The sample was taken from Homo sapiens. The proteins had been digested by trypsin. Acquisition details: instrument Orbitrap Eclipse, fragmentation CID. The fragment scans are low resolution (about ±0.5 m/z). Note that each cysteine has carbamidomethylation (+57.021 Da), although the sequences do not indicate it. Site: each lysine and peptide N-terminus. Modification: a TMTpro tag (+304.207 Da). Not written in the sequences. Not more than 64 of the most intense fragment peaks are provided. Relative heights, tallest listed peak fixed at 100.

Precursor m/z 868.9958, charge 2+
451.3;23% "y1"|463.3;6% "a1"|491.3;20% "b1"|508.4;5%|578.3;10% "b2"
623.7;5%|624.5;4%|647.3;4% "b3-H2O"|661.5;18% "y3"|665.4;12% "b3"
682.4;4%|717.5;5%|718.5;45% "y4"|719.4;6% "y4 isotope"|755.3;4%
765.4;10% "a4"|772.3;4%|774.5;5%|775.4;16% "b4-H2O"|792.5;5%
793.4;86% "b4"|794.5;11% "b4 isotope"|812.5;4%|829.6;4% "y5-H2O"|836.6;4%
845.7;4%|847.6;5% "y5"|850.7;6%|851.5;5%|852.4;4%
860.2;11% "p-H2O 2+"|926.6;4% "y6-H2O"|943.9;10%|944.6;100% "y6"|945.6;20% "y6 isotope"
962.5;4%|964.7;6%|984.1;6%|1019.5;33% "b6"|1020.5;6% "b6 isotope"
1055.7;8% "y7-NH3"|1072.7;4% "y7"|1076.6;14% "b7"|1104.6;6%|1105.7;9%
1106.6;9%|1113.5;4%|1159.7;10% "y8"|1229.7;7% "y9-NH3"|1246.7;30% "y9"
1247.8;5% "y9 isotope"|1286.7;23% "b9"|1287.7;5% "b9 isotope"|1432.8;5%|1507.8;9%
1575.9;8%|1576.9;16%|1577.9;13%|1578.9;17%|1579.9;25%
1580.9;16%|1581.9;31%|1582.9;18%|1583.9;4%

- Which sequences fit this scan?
  WSSQPEGPLK, secure

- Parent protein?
  Protein AHNAK2 (AHNAK2, Q8IVF2), residues 5347 to 5356.

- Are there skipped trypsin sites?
  None present.